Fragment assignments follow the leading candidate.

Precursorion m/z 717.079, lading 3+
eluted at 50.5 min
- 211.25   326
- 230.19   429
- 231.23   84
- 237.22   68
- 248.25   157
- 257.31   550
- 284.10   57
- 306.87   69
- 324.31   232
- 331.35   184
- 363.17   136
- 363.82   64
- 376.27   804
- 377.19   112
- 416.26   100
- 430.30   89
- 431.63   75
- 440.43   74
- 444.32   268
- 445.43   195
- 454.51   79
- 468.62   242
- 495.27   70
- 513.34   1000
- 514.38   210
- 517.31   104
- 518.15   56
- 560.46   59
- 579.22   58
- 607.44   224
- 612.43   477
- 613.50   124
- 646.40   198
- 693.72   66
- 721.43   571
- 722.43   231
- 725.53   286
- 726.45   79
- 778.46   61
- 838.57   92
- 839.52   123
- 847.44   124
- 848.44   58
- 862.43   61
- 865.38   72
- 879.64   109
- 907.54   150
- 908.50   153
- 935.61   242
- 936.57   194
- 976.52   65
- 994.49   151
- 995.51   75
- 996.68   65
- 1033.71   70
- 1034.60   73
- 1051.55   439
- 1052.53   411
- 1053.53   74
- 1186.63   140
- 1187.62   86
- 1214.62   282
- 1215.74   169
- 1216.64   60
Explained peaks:
ion	m/z
y2^2	257.31
y3^2	306.87
b1	331.35
y4^2	363.17
y1	376.27
y1+i	377.19
a2	416.26
b2	444.32
y6^2	468.62
y2-H2O	495.27
y2	513.34
y2+i	514.38
b7-H2O^2	517.31
b3	607.44
y3	612.43
y3+i	613.50
b4	721.43
b4+i	722.43
y4	725.53
y4+i	726.45
y5	838.57
b5	907.54
y6	935.61
b6-H2O	976.52
b6	994.49
b6+i	995.51
b7-NH3	1034.60
b7	1051.55
b8	1214.62
b8+i	1215.74
Putative IDs:
- [+229.1629]-TIYNWSGYPLLVHK[+229.1629]: very high
Chemical formula: C98[13C]8H159N21[15N]2O24 | Protein: Phospholipase B-like 1 (Plbd1, Q8VCI0) | Measured neutral mass: 2148.215 Da | Order not shown by the fragments: none

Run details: The specimen is from Mus musculus. Digestion was done with trypsin. Instrument used: Orbitrap Eclipse. MS2 resolution: low (0.5 m/z tolerance).